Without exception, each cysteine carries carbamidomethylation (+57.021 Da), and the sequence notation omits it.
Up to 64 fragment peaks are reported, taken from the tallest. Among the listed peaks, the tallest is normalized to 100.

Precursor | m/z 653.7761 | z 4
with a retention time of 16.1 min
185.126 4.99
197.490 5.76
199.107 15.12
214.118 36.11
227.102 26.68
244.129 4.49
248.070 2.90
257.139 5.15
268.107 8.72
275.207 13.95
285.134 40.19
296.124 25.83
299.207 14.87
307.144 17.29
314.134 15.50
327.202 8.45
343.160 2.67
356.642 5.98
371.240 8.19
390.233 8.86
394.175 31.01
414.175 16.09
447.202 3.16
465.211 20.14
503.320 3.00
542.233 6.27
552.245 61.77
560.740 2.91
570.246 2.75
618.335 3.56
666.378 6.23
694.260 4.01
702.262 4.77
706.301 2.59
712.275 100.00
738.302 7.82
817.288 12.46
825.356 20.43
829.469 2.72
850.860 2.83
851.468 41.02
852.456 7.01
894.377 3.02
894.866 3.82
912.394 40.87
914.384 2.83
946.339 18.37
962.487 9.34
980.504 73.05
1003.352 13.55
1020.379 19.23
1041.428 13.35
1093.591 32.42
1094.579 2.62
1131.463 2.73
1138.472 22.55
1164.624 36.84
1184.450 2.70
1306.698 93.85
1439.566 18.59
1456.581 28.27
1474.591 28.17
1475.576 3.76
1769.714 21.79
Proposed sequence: FHEQCDEGKANGTPESLCSASCK (high, 99%)
Modified residues: only the fixed ones; Chemical formula: C104H162N32O41S3; Precursor error: +0.6 ppm; Bond coverage: 17 of 22; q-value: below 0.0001; Protein match: Uncharacterized protein (SMACR_06410, A0A8S8ZJS9); Position in protein: 266-288; Measured neutral mass: 2611.075 Da
Identified fragments:
m/z 712.275: y6
m/z 552.245: y5
m/z 912.394: y8
m/z 285.134: b2
m/z 394.175: y3
m/z 1456.581: b13-H2O
m/z 1474.591: b13
m/z 227.102: int. PE
m/z 296.124: int. PES-H2O
m/z 1138.472: y10
m/z 1769.714: b16-H2O
m/z 825.356: y7
m/z 465.211: y4
m/z 946.339: b7
m/z 307.144: y2
m/z 414.175: b3
m/z 314.134: int. PES
m/z 199.107: int. TP
m/z 1003.352: b8
m/z 1041.428: y9
m/z 817.288: b6
m/z 542.233: b4
m/z 356.642: y6++
m/z 257.139: a2
m/z 702.262: b5
m/z 694.260: y6-H2O
m/z 447.202: y4-H2O
m/z 894.377: b16++
m/z 560.740: y10-H2O++
m/z 248.070: int. CS
m/z 850.860: b15++
m/z 1131.463: b9

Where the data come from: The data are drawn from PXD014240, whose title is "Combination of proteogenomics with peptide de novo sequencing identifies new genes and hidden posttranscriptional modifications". The sample under study is from Sordaria macrospora. Recorded for this sample: strain: R19027 (wild type); genotype: wild type; genome: PRJNA391581; material: mycelium; time: 7 days; medium: BMM liquid medium; method: trypsin digestion, pH 8. The digest was prepared with trypsin.